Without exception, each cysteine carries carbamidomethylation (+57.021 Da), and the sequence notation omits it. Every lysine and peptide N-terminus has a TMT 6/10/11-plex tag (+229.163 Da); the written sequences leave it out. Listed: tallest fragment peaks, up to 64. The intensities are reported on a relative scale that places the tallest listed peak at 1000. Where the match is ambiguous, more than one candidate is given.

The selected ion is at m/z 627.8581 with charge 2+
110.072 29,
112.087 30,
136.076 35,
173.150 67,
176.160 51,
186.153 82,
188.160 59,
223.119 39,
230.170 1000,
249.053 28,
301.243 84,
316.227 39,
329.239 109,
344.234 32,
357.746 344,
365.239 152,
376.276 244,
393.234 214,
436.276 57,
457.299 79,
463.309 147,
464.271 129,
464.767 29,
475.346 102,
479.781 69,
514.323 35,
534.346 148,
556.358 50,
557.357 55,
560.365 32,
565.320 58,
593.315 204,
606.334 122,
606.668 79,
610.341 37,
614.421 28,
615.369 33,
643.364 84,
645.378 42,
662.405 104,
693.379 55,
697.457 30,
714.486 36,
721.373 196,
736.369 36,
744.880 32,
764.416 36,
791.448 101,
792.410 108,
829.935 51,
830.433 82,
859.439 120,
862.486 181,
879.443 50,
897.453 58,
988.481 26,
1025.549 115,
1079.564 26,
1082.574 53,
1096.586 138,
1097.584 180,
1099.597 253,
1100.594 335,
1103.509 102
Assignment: YAEQASK - 99%
Modifications: only the fixed ones
Formula: C50[13C]8H93N11[15N]2O17
Monoisotopic mass: 1253.7021 Da
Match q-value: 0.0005
Protein's organism: Drosophila melanogaster
Residues the ladder does not order: none
Fragment matches:
y1 376.276
y2 463.309
y3 534.346
y4 662.405
y5 791.448
y6 862.486
b1 393.234
b2 464.271
b3 593.315
b4 721.373
b5 792.410
b6 879.443
y4-NH3 645.378
a1 365.239
a2 436.276
a3 565.320
a4 693.379
a5 764.416
Imm-Y 136.076
cleaved tag 230.170

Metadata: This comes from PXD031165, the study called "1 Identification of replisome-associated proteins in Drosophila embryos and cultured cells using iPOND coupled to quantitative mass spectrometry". The sample was sourced from Drosophila melanogaster. The sample: extract: iPOND streptavidin pull-down of EdU-labelled nascent chromatin; multiplexed conditions: EdU pulse and thymidine chase replicates. The digesting enzyme was trypsin. Fragmentation by HCD.